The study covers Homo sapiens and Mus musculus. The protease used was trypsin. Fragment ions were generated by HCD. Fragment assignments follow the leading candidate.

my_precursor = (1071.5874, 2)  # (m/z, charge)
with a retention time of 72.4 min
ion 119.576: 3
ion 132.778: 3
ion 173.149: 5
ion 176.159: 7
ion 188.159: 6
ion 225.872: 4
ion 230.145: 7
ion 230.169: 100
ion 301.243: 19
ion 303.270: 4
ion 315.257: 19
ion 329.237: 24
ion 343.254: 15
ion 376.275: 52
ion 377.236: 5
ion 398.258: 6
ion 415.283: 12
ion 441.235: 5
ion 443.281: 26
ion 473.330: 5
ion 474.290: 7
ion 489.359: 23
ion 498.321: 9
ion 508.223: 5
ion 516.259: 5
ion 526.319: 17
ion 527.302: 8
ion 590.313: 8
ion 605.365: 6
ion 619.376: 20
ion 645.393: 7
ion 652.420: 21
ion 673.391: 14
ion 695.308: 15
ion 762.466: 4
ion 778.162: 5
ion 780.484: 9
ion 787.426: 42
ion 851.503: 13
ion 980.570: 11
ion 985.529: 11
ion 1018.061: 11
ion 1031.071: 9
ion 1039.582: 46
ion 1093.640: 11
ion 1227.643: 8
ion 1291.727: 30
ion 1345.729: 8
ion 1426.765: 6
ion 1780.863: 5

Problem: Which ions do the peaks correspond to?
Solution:
- y1 +K(tmt), 376.275
- y2 +I, 489.359
- y3 +Y, 652.420
- y4 +Q, 780.484
- y5 +A, 851.503
- y6 +E, 980.570
- y7 +L, 1093.640
- y9 +PT, 1291.727
- b1 +(tmt)-V, 329.237
- b2 +N, 443.281
- b3 +M(ox), 590.313
- y4-H2O, 762.466
- b3-CH4SO, 526.319
- b5-CH4SO, 787.426
- b7-CH4SO, 985.529
- a1, 301.243
- a2, 415.283
- prec-CH4SO^2, 1039.582
- internal-PTLE, 441.235
- cleaved tag, 230.169

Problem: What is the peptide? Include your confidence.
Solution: (tmt)-VNM(ox)FNPTLEAQYIK(tmt)
How sure: confident
Other possibilities: nothing close

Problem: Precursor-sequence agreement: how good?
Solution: m/z (calc) = 1071.5871; error = +0.3 ppm.

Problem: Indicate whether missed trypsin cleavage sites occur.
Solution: None.

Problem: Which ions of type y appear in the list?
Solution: y1, y2, y3, y4, y5, y6, y7 and y9.

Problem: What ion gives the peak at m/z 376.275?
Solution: The ion y1 gives the peak at m/z 376.275; it corresponds to the last residue (K), charge 1+.